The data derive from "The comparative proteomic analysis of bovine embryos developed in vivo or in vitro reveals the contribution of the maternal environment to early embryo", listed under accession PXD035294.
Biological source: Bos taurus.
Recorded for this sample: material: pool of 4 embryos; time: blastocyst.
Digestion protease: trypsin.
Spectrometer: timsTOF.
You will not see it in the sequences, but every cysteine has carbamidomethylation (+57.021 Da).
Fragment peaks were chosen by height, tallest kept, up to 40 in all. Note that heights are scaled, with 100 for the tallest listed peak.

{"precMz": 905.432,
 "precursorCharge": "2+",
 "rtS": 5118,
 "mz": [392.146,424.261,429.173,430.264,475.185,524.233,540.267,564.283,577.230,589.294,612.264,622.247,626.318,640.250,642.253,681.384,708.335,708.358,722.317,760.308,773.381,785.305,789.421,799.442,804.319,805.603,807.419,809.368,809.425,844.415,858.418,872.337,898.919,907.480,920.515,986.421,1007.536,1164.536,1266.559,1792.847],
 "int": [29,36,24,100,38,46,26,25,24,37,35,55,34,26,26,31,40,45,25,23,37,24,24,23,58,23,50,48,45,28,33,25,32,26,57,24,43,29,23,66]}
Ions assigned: y(4) 430.26, b(4)-H2O 475.19, a(5) 612.26, b(5)-H2O 622.25, b(5) 640.25, y(6) 708.36, b(6)-H2O 785.31, y(7)-H2O 789.42, y(7) 807.42, b(7)-H2O 872.34, y(8) 920.52, y(9) 1007.54
Possible identities:
1. EDTFFYSLVYDPSVK: 0.90
Modified residues: none
Explained intensity: 36%
Bond coverage: 6 of 14